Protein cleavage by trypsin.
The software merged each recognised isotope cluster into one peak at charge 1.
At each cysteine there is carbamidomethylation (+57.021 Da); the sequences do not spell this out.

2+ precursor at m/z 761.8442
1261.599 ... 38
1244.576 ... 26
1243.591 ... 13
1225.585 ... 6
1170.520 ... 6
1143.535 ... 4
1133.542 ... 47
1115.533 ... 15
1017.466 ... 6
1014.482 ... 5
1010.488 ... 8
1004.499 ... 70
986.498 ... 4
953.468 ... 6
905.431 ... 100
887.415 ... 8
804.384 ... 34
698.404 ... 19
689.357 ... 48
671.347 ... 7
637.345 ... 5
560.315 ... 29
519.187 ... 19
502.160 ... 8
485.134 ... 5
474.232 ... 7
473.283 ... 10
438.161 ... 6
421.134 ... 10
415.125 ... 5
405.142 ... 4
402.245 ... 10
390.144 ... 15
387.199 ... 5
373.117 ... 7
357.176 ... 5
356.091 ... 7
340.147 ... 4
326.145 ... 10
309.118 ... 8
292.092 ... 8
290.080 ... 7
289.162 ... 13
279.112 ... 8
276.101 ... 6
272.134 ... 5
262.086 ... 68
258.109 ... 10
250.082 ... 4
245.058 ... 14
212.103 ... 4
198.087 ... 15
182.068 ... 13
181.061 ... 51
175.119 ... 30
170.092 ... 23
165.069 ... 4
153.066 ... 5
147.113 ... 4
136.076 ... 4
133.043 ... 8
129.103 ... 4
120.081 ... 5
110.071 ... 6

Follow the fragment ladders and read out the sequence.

Precursor at m/z 761.8442 and 2+, hence neutral mass 1521.674 Da.

y series, C-terminal end first, starting from the mass of water plus a proton (19.018):
y1 175.119: +156.101 = R
y2 289.162: +114.043 = N
y3 402.245: +113.083 = L/I
y4 473.283: +71.038 = A
y5 560.315: +87.032 = S
y6 689.357: +129.042 = E
y7 804.384: +115.027 = D
y8 905.431: +101.047 = T
y9 1004.499: +99.068 = V
y10 1133.542: +129.043 = E
y11 1261.599: +128.057 = Q
Between the last y ion and the whole peptide (MH+): 261.08 = a gap that may be C(+57.02) + T, or M(+15.99) + N (this step gives no order)

The b series goes from the N-terminus, and its starting value is a proton (1.007):
b2 262.086: +261.079 = a gap that may be C(+57.02) + T, or M(+15.99) + N (this step gives no order)
b3 390.144: +128.058 = Q
b4 519.187: +129.043 = E

What the steps support is (261.079 Da)QEVTDESALNR; they leave the rest open. L is written for L/I.

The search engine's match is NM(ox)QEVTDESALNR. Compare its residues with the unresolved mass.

261.079 = NM(ox) (calculated 261.078)
Calculated mass 1521.673 Da; observed 1521.674 Da.

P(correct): 0.99
Ion assignments: 175.12 = y_1, 289.16 = y_2, 402.25 = y_3, 473.28 = y_4, 560.32 = y_5, 689.36 = y_6, 804.38 = y_7, 905.43 = y_8, 1004.50 = y_9, 1133.54 = y_10, 1261.60 = y_11, 262.09 = b_2, 390.14 = b_3, 519.19 = b_4, 272.13 = y_2-NH3, 671.35 = y_6-H2O, 887.42 = y_8-H2O, 986.50 = y_9-H2O, 1115.53 = y_10-H2O, 1243.59 = y_11-H2O, 1244.58 = y_11-NH3, 198.09 = b_2-CH4SO, 245.06 = b_2-NH3, 326.15 = b_3-CH4SO, 373.12 = b_3-NH3, 502.16 = b_4-NH3, 1170.52 = b_11-CH4SO, 258.11 = int QE, 276.10 = int M(ox)Q, 357.18 = int QEV, 405.14 = int M(ox)QE